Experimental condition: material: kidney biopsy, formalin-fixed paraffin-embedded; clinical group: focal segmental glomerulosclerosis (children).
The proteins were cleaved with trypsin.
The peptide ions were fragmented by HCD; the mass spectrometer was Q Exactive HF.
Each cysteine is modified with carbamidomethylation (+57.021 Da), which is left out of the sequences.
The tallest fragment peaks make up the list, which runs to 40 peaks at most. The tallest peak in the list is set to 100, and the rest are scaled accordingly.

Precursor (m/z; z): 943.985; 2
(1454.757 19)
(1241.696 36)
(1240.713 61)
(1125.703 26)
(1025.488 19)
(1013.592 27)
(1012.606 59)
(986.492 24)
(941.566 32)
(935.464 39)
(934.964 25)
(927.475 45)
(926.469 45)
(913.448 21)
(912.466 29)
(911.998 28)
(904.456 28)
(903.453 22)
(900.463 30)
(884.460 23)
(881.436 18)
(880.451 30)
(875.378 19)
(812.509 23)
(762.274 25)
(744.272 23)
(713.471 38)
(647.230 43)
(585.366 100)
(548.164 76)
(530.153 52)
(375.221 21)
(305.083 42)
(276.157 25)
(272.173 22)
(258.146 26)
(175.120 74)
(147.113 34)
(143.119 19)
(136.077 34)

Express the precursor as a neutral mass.
Mass (neutral) 1885.955 Da, computed as (m/z − 1.00728) × 2.

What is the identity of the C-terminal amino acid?
Lysine, symbol K.

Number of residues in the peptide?
A total of 16 residues.

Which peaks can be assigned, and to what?
y5	585.366
b4	548.164
y11	1240.713
y9	1012.606
b4-H2O	530.153
b5	647.230
b2	305.083
prec-NH3^2	935.464
y1	147.113
y8	941.566
y10	1125.703
y2-H2O	258.146
y2	276.157
b6	762.274
prec-H2O^2	934.964
y7	812.509
y3	375.221

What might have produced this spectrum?
[+27.9949]-EM[+15.9949]QDVDLAEVKPLVEK [fairly confident]